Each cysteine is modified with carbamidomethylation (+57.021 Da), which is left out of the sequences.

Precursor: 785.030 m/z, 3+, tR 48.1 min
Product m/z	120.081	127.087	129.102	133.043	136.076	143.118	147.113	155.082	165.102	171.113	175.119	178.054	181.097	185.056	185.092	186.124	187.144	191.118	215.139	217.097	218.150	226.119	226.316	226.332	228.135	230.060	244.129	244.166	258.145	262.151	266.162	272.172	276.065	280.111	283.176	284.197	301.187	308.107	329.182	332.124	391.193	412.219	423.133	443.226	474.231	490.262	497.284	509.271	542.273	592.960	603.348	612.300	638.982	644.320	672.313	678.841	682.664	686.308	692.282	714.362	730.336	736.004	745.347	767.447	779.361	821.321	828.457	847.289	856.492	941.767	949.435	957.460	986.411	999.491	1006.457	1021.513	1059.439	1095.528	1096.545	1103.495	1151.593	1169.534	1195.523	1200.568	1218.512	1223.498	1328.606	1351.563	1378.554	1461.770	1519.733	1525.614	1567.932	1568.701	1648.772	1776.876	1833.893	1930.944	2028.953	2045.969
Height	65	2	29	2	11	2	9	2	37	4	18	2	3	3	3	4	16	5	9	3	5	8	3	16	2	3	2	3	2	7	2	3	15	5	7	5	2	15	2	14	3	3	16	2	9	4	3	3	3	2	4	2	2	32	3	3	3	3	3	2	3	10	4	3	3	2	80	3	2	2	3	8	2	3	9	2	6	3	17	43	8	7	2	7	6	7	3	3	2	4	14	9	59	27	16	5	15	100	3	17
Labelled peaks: 175.119 = y1, 391.193 = y3, 490.262 = y4, 603.348 = y5, 828.457 = y7, 1200.568 = y10, 678.841 = y11++, 1519.733 = y12, 1648.772 = y13, 1776.876 = y14, 1833.893 = y15, 1930.944 = y16, 644.320 = y16+++, 2045.969 = y17, 682.664 = y17+++, 736.004 = y18+++, 308.107 = b2, 423.133 = b3, 1525.614 = b12, 957.460 = y16-NH3++, 2028.953 = y17-NH3, 280.111 = a2, 127.087 = internal PG-CO, 155.082 = internal PG, 186.124 = internal GK, 226.119 = internal PQ, 258.145 = internal KE, 276.065 = internal CD, 283.176 = internal PGK, 412.219 = internal PGKE, 120.081 = F immonium, 133.043 = C(cam) immonium, 136.076 = Y immonium
Hits:
1. FCDPGKEYRPCDPQLVSER (0.99)
Modified residues: only the fixed ones
Matched intensity: 52%
Bond coverage: 14 of 18
Order taken from the database: P10-D12, P13-Q14, S17-E18

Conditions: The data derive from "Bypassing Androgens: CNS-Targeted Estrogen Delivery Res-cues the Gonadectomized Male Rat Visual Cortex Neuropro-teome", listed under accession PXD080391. Sampled organism(s): Rattus norvegicus. Experimental condition: strain: Brown Norway; material: visual cortex; treatment: orchiectomy. Protease used: trypsin. The measurements were made on Orbitrap Exploris 480.